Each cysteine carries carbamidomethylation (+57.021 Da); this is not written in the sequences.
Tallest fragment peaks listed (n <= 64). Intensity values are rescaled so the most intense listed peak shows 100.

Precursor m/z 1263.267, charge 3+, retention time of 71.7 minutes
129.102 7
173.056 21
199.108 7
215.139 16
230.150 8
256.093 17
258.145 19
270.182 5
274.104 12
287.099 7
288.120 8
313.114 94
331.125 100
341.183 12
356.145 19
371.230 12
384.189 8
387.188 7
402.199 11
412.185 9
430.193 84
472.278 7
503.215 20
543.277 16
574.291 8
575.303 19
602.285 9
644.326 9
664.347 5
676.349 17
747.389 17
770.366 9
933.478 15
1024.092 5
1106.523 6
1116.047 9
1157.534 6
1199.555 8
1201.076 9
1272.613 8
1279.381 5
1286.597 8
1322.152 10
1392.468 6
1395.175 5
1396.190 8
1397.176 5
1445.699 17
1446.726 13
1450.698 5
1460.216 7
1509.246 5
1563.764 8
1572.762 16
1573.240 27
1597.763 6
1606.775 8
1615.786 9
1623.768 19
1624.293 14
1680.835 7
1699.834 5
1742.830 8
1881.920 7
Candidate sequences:
1. [Carbamyl]-ETGVITPEEFVAAGDHLVHHCPTWQWATGEELK (very likely)
Intensity explained: 66% | Backbone bonds with an ion: 12 of 32 | Protein match: Ubiquitin-like-conjugating enzyme ATG3 (ATG3, Q9NT62) | Organism: Homo sapiens
Peak annotations:
129.102 7 y1-H2O
173.056 21 b1
199.108 7 int TP
215.139 16 int IT
230.150 8 ?
256.093 17 b2-H2O
258.145 19 int TGV
270.182 5 int GVI
274.104 12 b2
287.099 7 ?
288.120 8 int TGE
313.114 94 b3-H2O
331.125 100 b3
341.183 12 ?
356.145 19 int PEE
371.230 12 y3-H2O
384.189 8 ?
387.188 7 ?
402.199 11 a4
412.185 9 b4-H2O
430.193 84 b4
472.278 7 ?
503.215 20 int PEEF
543.277 16 b5
574.291 8 ?
575.303 19 y5
602.285 9 int PEEFV
644.326 9 b6
664.347 5 ?
676.349 17 y6
747.389 17 y7
770.366 9 int PTWQWA
933.478 15 y8
1024.092 5 ?
1106.523 6 y18-NH3^2
1116.047 9 ?
1157.534 6 ?
1199.555 8 ?
1201.076 9 ?
1272.613 8 ?
1279.381 5 ?
1286.597 8 ?
1322.152 10 ?
1392.468 6 ?
1395.175 5 y24^2
1396.190 8 ?
1397.176 5 ?
1445.699 17 y12
1446.726 13 ?
1450.698 5 y25-H2O^2
1460.216 7 ?
1509.246 5 ?
1563.764 8 ?
1572.762 16 ?
1573.240 27 ?
1597.763 6 ?
1606.775 8 ?
1615.786 9 ?
1623.768 19 ?
1624.293 14 ?
1680.835 7 ?
1699.834 5 ?
1742.830 8 ?
1881.920 7 ?

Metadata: Organism(s): Homo sapiens. Recorded for this sample: clinical group: histologically normal; time: adult; material: monocytes; extract: basic reversed-phase peptide fractionation; method: basic reversed-phase fractionation, LTQ Orbitrap Elite; fraction: 24. Digestion was done with trypsin. Fragmentation = HCD.